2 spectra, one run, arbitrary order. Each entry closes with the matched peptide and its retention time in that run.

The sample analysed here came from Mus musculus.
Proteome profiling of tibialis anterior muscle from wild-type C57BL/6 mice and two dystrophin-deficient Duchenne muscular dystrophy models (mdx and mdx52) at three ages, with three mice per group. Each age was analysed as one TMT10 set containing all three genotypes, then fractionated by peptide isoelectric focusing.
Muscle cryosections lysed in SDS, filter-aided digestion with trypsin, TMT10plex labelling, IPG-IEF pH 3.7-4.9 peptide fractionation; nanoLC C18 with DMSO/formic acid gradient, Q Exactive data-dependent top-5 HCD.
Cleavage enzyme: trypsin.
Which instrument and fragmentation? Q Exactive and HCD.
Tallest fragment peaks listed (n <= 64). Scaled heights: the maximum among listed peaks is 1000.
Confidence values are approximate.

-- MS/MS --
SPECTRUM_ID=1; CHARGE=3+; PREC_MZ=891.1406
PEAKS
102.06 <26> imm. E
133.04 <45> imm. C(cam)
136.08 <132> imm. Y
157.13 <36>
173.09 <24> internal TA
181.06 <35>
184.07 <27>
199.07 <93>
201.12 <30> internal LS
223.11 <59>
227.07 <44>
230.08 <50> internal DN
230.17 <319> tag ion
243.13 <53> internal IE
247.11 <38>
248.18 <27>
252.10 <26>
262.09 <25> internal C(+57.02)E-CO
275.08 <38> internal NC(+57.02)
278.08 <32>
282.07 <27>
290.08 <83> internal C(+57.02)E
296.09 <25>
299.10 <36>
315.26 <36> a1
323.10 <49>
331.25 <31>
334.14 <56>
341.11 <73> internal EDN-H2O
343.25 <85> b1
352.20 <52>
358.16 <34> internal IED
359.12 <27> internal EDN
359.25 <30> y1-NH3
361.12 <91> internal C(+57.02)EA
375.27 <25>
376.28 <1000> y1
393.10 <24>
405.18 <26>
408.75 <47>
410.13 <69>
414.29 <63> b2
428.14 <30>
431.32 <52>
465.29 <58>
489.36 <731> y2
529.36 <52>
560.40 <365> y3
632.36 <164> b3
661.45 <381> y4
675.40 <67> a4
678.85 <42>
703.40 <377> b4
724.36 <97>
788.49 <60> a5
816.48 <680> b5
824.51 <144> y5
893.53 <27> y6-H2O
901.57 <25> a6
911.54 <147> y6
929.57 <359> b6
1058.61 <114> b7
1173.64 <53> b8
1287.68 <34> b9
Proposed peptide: (+229.16)-LAW(+31.99)ALIEDNC(+57.02)EALSYTAIK(+229.16)
Posterior probability: 90%
Alternative assignments: none close
RT: 58.7 min

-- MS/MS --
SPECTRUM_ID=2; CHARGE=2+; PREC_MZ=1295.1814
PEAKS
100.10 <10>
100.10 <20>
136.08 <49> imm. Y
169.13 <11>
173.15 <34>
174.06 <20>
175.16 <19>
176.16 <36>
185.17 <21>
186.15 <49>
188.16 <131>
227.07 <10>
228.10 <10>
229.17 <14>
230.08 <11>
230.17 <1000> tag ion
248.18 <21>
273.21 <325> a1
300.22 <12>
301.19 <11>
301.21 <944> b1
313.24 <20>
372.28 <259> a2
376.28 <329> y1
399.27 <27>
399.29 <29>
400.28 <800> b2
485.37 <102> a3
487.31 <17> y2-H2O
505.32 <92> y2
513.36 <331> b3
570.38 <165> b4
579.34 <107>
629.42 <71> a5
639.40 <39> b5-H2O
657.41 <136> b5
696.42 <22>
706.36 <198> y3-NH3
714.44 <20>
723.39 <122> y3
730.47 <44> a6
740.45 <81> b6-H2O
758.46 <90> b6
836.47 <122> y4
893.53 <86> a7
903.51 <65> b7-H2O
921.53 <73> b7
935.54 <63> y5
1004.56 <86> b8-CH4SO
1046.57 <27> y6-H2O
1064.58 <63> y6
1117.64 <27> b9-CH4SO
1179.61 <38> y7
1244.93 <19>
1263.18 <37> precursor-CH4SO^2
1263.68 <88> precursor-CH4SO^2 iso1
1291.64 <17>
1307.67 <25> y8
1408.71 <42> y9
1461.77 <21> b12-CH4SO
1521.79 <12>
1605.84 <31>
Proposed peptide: (+229.16)-AVIGSTYM(+15.99)LTQDEVLW(+31.99)EK(+229.16)
Posterior probability: 90%
Alternative assignments: none close
RT: 55.2 min